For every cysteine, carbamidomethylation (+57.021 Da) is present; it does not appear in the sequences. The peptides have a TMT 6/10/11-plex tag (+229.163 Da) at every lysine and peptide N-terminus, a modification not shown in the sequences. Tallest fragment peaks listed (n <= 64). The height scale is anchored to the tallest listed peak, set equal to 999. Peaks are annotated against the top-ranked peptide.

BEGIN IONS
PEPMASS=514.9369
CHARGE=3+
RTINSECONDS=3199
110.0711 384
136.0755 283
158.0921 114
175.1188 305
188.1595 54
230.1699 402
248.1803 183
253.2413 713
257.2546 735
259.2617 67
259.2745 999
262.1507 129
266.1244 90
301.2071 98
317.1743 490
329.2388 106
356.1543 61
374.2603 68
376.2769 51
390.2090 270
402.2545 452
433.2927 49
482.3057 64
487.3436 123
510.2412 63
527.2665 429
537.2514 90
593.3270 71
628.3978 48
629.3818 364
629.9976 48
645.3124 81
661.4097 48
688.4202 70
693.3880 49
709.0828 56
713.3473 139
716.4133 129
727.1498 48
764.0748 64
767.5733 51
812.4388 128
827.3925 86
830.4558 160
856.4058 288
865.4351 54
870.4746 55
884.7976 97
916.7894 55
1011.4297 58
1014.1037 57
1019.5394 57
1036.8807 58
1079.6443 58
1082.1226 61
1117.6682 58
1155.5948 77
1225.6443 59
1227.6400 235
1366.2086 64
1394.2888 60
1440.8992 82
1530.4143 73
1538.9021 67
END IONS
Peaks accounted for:
175.1188  y(1)
262.1507  y(2)
390.2090  y(3)
527.2665  y(4)
713.3473  y(5)
827.3925  y(6)
301.2071  b(1)
402.2545  b(2)
629.3818  b(4)
716.4133  b(5)
830.4558  b(6)
158.0921  y(1)-NH3
510.2412  y(4)-NH3
1011.4297  y(8)-NH3
812.4388  b(6)-H2O
374.2603  a(2)
487.3436  a(3)
688.4202  a(5)
110.0711  Imm-H
230.1699  intact tag
ID: ATLNSNWHQSR
Confidence in the match: 0.99
Could also be: n/a
Molecular formula: C63[13C]4H104N21[15N]O20 | Error: -0.8 ppm | Matched intensity: 39% | Backbone bonds with an ion: 9 of 10 | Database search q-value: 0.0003 | Taxon: Mytilus galloprovincialis

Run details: Species of origin: Mytilus galloprovincialis. Conditions of this sample: run type: fraction series; material: gills; mixed conditions: control, solvent control (acetone) and TDCPP 10 µg/L at 7 and 28 days; extract: high pH reversed-phase peptide fraction; fraction: fraction 8. The peptides come from proteins digested with trypsin. Tandem mass spectra were obtained on LTQ Orbitrap Elite.